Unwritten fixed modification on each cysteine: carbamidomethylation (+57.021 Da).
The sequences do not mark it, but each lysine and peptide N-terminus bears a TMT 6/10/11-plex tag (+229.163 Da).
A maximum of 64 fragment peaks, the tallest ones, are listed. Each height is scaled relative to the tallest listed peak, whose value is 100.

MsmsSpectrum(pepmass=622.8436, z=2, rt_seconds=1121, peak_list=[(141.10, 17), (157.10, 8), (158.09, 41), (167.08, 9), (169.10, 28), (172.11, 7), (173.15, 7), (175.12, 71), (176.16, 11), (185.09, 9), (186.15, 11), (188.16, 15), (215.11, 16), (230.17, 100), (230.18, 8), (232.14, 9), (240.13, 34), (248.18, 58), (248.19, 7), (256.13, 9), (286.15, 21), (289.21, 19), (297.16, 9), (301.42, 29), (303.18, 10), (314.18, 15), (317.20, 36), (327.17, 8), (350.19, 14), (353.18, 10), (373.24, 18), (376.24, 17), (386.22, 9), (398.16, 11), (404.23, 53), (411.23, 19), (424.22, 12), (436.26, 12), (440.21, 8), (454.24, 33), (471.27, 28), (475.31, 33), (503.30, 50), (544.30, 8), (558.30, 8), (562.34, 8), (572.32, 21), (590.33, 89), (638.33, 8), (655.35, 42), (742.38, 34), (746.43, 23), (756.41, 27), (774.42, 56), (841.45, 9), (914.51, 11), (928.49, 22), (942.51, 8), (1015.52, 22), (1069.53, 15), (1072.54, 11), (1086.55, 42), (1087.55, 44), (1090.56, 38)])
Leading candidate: SSVSPSPAAGR
Estimated confidence: high, 99%
Mods: only the fixed ones | Chemical formula: C49[13C]4H90N15[15N]O18 | Calculated monoisotopic mass: 1243.6724 Da | Precursor mass error: +0.2 ppm | Explained intensity: 71% | Bonds covered: 9 of 10 | Protein's organism: Mus musculus | Observed mass: 1243.673 Da | Residues whose order the peaks leave open: P7-A8
Assignments: 175.12 is y1; 232.14 is y2; 303.18 is y3; 471.27 is y5; 558.30 is y6; 655.35 is y7; 742.38 is y8; 841.45 is y9; 928.49 is y10; 317.20 is b1; 404.23 is b2; 503.30 is b3; 590.33 is b4; 774.42 is b6; 942.51 is b8; 158.09 is y1-NH3; 215.11 is y2-NH3; 286.15 is y3-NH3; 454.24 is y5-NH3; 638.33 is y7-NH3; 386.22 is b2-H2O; 572.32 is b4-H2O; 756.41 is b6-H2O; 289.21 is a1; 376.24 is a2; 475.31 is a3; 562.34 is a4; 746.43 is a6; 914.51 is a8; 141.10 is int(PA-CO); 157.10 is int(SP-CO); 167.08 is int(SP-H2O); 169.10 is int(PA); 185.09 is int(SP); 240.13 is int(PAA); 256.13 is int(SPA); 297.16 is int(PAAG); 327.17 is int(SPAA); 353.18 is int(PSPA); 424.22 is int(PSPAA); 230.17 is whole tag

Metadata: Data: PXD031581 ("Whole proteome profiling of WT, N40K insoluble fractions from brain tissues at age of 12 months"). The sample was taken from Mus musculus. Experimental condition: run type: fraction series; material: hippocampus; time: 12 months of age; extract: RIPA-insoluble fraction (8 M urea, 2% SDS); tmt mix: wild type and N40K transgenic; fraction: 30. Enzymatic digestion was performed using trypsin. The peptide ions were fragmented by HCD; the mass spectrometer was Q Exactive HF.